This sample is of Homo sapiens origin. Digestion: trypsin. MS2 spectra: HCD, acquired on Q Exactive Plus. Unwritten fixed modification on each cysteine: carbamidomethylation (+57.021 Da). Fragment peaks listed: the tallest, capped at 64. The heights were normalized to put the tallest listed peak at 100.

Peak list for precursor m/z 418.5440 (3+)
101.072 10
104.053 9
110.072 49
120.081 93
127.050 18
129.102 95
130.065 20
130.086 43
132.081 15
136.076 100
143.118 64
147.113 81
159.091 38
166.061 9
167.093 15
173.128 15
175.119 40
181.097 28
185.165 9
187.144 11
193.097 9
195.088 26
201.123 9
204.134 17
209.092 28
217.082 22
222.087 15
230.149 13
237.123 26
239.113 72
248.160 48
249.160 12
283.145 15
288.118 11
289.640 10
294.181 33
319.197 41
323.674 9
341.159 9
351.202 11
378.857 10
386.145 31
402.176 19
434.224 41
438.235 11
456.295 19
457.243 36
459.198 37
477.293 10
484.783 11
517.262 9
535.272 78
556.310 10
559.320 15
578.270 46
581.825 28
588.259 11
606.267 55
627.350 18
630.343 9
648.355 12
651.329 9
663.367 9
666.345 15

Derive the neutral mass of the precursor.
1252.610 Da, calculated as (m/z − 1.00728) × 3.

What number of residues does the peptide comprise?
The peptide is 11 residues long.

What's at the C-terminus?
K = lysine.

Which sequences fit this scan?
THYGFLTDATK [0.99]

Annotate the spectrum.
- immonium H, 110.072
- immonium F, 120.081
- y1-H2O, 129.102
- y1-NH3, 130.086
- immonium Y, 136.076
- y1, 147.113
- internal TD, 217.082
- y2-H2O, 230.149
- b2, 239.113
- y2, 248.160
- internal TDA, 288.118
- y3, 319.197
- b3, 402.176
- y4, 434.224
- b4, 459.198
- y5-H2O, 517.262
- y5, 535.272
- a5, 578.270
- b5-H2O, 588.259
- b5, 606.267
- y6-H2O, 630.343
- y6, 648.355

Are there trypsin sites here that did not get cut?
No site was missed.

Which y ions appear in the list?
y1, y2, y3, y4, y5 and y6.

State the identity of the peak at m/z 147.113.
m/z: 147.113 | Ion: y1 | Description: the last residue (K), charge 1+